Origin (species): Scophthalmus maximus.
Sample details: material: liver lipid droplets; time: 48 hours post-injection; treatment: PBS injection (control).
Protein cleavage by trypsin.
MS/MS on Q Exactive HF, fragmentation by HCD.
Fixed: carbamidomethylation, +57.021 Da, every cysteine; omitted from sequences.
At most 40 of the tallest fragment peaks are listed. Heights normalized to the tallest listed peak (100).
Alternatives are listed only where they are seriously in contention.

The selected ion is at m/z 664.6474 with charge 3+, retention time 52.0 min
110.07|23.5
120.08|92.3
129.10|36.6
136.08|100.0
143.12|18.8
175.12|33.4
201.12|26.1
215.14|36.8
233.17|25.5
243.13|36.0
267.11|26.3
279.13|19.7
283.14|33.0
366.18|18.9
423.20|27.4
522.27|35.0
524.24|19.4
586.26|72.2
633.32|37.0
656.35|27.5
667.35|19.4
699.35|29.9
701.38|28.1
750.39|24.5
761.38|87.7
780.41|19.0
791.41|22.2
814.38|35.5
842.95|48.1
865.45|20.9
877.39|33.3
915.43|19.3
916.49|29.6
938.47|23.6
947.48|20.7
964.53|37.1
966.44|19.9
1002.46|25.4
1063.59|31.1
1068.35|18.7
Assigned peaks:
- y1 +R, 175.12
- y3 +TM(ox), 423.20
- y4 +Y, 586.26
- y5 +I, 699.35
- y6 +D, 814.38
- y7 +T, 915.43
- y8 +S, 1002.46
- b2 +LE, 243.13
- b7, 877.39
- y4-CH4SO, 522.27
- a2, 215.14
- internal-LS, 201.12
- imm. F, 120.08
- imm. Y, 136.08
ID: LEQFTEELSTDIYTM(ox)R, 0.99
Formula: C86H134N20O32S | Monoisotopic mass: 1990.9194 Da | Error: +0.5 ppm | Share of listed intensity explained: 45% | Cleavages seen: 9 of 15 | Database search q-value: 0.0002 | Order not shown by the fragments: L1-E2, Q3-E7, T14-M15